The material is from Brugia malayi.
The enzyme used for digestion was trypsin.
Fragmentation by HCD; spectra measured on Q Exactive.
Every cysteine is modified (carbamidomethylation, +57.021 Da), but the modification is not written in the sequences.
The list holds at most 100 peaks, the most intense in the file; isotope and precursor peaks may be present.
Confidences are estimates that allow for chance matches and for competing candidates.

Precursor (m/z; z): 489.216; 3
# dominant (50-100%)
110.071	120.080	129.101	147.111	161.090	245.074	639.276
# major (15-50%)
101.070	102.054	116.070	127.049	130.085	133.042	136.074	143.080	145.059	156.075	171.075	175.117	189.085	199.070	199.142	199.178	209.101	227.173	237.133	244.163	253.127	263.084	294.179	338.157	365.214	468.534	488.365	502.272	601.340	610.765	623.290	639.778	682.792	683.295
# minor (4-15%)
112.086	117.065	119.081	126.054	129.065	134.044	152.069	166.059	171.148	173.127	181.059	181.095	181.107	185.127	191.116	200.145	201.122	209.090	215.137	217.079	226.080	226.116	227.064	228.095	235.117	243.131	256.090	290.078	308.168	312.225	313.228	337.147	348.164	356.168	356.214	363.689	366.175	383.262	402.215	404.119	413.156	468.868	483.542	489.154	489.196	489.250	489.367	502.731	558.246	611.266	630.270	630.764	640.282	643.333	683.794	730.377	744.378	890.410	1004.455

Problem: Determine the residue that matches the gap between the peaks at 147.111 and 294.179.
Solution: gap=147.068; residue=phenylalanine (F); residue mass=147.068

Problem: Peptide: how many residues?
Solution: 13 amino acid residues.

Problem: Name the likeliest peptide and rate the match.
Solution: TSGSENCEVHAFK - confident, 99%

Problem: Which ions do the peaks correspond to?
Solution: 102.05 is imm E, 110.07 is imm H, 117.07 is int. SG-CO, 120.08 is imm F, 127.05 is int. SG-H2O, 129.10 is y1-H2O, 130.09 is y1-NH3, 133.04 is imm C(cam), 145.06 is int. SG, 147.11 is y1, 161.09 is a2, 171.08 is b2-H2O, 181.11 is int. HA-CO, 189.09 is b2, 199.07 is int. SE-H2O, 209.10 is int. HA, 217.08 is int. SE, 228.10 is b3-H2O, 237.13 is int. VH, 290.08 is int. CE, 294.18 is y2, 308.17 is int. VHA, 348.16 is int. EVH-H2O, 356.17 is int. HAF, 365.21 is y3, 366.18 is int. EVH, 404.12 is int. ENC, 483.54 is parent-NH3³⁺, 502.27 is y4, 502.73 is y8²⁺, 558.25 is y9-H2O²⁺, 601.34 is y5, 610.77 is y10²⁺, 611.27 is y10²⁺ 13C, 630.27 is y11-H2O²⁺, 630.76 is y11-NH3²⁺, 639.28 is y11²⁺, 639.78 is y11²⁺ 13C, 640.28 is y11²⁺ 13C2, 682.79 is y12²⁺, 683.30 is y12²⁺ 13C, 683.79 is y12²⁺ 13C2, 730.38 is y6, 890.41 is y7, 1004.46 is y8

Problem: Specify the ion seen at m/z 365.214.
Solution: Ion y3 is the peak at m/z 365.214: the last 3 residues (AFK), charge 1+.

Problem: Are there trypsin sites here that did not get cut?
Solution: None were missed.

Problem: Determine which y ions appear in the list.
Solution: y1, y2, y3, y4, y5, y6, y7, y8, y10, y11 and y12.